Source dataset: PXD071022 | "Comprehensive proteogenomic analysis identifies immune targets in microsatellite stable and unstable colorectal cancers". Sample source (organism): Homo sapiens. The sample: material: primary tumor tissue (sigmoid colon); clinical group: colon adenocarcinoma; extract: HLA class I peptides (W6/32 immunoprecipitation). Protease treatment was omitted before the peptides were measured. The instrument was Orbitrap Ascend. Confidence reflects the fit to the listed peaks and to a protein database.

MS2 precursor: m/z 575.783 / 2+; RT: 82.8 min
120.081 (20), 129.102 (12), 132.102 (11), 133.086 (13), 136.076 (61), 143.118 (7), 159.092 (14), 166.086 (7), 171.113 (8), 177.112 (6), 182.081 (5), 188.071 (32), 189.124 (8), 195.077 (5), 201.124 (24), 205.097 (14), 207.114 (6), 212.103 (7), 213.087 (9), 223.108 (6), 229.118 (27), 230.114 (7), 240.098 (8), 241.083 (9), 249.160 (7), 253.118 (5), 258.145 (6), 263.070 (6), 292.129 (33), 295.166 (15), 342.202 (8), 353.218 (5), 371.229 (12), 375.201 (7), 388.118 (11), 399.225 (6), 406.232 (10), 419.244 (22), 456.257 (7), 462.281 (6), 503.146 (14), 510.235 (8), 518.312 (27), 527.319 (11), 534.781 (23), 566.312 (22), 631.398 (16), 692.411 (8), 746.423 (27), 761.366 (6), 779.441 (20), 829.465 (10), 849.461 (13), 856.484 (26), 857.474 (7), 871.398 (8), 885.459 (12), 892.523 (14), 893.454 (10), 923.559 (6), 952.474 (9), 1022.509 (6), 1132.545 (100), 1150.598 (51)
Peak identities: y1 132.102, y3 419.244, y4 518.312, y5 631.398, y6 746.423, y7 893.454, y8 1022.509, b8(2+) 510.235, y7-CH4SO 829.465, b2-H2O 240.098, b2-NH3 241.083, b3-NH3 388.118, b4-NH3 503.146, b7-NH3 871.398, a2 230.114
Candidate sequences:
1) QEM(+15.99)DLVRML: 99%
Mods: oxidation on M3; Formula: C47H83N13O16S2; Explained intensity: 21%; Protein: Phospholipid-transporting ATPase ABCA1 (ABCA1, O95477); Protein positions: 431-439; Order not shown by the fragments: R7-M8